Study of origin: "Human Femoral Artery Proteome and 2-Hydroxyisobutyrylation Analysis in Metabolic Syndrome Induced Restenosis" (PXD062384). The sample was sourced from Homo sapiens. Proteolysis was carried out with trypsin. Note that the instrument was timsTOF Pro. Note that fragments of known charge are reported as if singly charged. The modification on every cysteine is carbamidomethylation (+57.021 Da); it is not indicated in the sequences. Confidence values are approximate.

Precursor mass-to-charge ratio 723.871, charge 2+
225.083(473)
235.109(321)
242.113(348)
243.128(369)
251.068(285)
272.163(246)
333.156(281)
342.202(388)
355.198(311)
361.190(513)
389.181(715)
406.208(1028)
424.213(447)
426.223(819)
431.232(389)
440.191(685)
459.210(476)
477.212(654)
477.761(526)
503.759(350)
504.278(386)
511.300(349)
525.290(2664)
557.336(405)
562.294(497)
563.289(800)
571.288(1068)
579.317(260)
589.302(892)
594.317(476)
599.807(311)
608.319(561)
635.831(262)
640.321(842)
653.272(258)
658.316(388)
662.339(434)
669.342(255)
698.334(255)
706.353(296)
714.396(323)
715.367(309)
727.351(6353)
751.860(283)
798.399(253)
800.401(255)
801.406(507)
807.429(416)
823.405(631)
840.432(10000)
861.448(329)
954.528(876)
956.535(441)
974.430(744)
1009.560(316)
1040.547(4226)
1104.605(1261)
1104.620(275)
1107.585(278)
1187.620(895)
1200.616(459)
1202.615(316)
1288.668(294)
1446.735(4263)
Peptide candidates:
1. GTTFSILSDVHNR | very strong
Modified residues: none; Calculated monoisotopic mass: 1445.7263 Da; Protein match: Cell migration-inducing and hyaluronan-binding protein (CEMIP, Q8WUJ3); Location: 1087-1099; Protein's organism: Homo sapiens; Measured neutral mass: 1445.727 Da; Stretches of unproven order: G1-T2, S5-I6, H11-R13
Assigned peaks:
m/z 235.11: internal FS
m/z 242.11: b3-18
m/z 389.18: b4-18
m/z 426.22: y3
m/z 525.29: y4
m/z 589.30: b6-18
m/z 594.32: y10^2
m/z 635.83: y11-18^2
m/z 640.32: y5
m/z 715.37: p-17^2
m/z 727.35: y6
m/z 807.43: b8
m/z 823.41: y7-17
m/z 840.43: y7
m/z 1040.55: y9
m/z 1187.62: y10
m/z 1288.67: y11
m/z 1446.74: p